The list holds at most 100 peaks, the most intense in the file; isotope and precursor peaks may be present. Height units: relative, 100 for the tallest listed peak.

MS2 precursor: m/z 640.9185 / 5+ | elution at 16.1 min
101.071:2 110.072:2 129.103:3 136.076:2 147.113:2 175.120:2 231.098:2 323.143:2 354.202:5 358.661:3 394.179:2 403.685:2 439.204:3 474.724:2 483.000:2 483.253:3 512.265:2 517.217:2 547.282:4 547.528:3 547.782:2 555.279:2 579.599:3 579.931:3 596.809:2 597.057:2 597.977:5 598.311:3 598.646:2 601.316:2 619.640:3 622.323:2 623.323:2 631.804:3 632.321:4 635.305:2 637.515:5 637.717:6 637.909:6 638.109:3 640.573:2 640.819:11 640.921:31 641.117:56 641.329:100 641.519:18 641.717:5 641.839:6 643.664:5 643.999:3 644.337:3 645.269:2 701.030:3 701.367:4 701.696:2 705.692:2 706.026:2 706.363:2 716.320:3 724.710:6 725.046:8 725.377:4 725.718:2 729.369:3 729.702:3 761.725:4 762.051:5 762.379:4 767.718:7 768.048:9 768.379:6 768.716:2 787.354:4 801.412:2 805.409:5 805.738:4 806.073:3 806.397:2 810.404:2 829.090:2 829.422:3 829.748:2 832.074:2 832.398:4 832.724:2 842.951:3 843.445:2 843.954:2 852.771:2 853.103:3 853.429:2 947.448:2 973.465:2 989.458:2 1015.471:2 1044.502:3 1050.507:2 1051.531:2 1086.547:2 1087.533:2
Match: RDNMQAAIDAWHKEHQGRPHDAAAYRR, probability 0.99
Mods: none | Elemental formula: C135H206N50O40S | Theoretical neutral mass: 3199.5343 Da | Cleavages seen: 13 of 26 | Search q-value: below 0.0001 | Protein: Malate synthase G (glcB, Q72E78) | Protein positions: 57-83 | Measured neutral mass: 3199.556 Da
Peaks accounted for: immonium Q 101.071; immonium H 110.072; immonium Y 136.076; y(1) 175.120; b(5) 2+ 323.143; y(6) 2+ 354.202; b(6) 2+ 358.661; b(7) 2+ 394.179; y(13) 3+ 512.265; b(4) 517.217; y(14) 3+ 555.279; y(15) 3+ 597.977; y(15) 3+ 13C 598.311; y(15) 3+ 13C2 598.646; precursor-NH3 5+ 637.515; precursor-NH3 5+ 13C 637.717; precursor 5+ 640.921; precursor 5+ 13C 641.117; y(16) 3+ 643.664; y(16) 3+ 13C 643.999; y(16) 3+ 13C2 644.337; y(17) 3+ 705.692; y(17) 3+ 13C 706.026; y(17) 3+ 13C2 706.363; b(6) 716.320; y(18) 3+ 729.369; y(18) 3+ 13C 729.702; y(19) 3+ 767.718; y(19) 3+ 13C 768.048; y(19) 3+ 13C2 768.379; y(19) 3+ 13C3 768.716; b(7) 787.354; y(20) 3+ 805.409; y(20) 3+ 13C 805.738; y(20) 3+ 13C2 806.073; y(21) 3+ 829.090; y(21) 3+ 13C 829.422; y(22) 3+ 852.771; y(22) 3+ 13C 853.103; b(9) 1015.471

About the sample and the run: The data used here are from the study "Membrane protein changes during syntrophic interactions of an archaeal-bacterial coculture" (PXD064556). The study covers Nitratidesulfovibrio vulgaris str. Hildenborough and Methanococcus maripaludis S2. Recorded for this sample: material: whole cells; medium: CCMA medium, anaerobic, 37 °C; time: stationary phase. Digested with trypsin. Tandem mass spectra were obtained on Orbitrap Exploris 480 by means of HCD fragmentation.